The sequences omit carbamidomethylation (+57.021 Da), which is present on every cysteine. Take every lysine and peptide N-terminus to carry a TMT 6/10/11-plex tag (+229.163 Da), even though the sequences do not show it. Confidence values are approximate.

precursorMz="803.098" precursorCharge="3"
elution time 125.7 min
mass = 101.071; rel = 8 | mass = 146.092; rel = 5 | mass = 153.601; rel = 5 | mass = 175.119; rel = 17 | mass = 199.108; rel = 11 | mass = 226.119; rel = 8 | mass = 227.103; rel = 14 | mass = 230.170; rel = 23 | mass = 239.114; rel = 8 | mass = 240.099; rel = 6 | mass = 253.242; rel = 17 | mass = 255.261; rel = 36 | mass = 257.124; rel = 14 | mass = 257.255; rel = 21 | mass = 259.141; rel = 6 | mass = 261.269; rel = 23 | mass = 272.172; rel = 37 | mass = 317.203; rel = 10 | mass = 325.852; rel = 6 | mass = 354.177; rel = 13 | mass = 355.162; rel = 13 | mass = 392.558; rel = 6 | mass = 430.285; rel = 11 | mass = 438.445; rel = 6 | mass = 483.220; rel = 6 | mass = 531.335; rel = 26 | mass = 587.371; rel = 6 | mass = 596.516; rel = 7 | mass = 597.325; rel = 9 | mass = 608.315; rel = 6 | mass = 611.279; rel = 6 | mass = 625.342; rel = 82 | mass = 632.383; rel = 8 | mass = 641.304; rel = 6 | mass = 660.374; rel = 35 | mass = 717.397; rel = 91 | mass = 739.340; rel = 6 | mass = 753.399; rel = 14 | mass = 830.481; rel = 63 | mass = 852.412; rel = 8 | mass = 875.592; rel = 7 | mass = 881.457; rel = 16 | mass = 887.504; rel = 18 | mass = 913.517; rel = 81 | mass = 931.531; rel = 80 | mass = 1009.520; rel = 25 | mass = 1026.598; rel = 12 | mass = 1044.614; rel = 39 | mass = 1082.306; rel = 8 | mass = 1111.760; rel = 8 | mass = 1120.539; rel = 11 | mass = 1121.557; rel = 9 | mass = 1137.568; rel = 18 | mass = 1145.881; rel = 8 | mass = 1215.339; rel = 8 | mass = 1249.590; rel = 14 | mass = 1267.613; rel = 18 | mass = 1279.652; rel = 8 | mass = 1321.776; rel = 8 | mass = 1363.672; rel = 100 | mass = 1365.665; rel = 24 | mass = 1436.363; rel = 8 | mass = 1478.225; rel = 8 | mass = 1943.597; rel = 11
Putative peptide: SLTEGLTLPEQQQQPQQPR (prob. 99%)
Modifications: only the fixed ones | Theoretical neutral mass: 2406.2706 Da | Matched intensity: 73% | Bonds covered: 15 of 18 | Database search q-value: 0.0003 | Protein: Protein TBATA (MGAL_10B048686, A0A8B6BVV3) | Protein positions: 166-184 | Protein's organism: Mytilus galloprovincialis | Residues the ladder does not order: P9-E10, P15-Q17
Peak annotations:
101.07  imm(Q)
175.12  y1
199.11  int. PE-CO
226.12  int. QP
227.10  int. PE
230.17  whole tag
257.12  int. QQ
272.17  y2
317.20  b1
354.18  int. QQP
355.16  int. PEQ
430.29  b2
483.22  int. PEQQ
531.34  b3
608.32  y5-NH3
611.28  int. PEQQQ
625.34  y5
632.38  a4
660.37  b4
717.40  b5
739.34  int. PEQQQQ
753.40  y6
830.48  b6
881.46  y7
913.52  b7-H2O
931.53  b7
1009.52  y8
1026.60  b8-H2O
1044.61  b8
1120.54  y9-NH3
1137.57  y9
1249.59  y10-NH3
1363.67  y11

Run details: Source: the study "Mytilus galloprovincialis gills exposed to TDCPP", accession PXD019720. Source species: Mytilus galloprovincialis. Conditions of this sample: run type: fraction series; material: gills; mixed conditions: control, solvent control (acetone) and TDCPP 10 µg/L at 7 and 28 days; extract: high pH reversed-phase peptide fraction; fraction: fraction 4. Cleavage enzyme: trypsin. The measurements were made on LTQ Orbitrap Elite.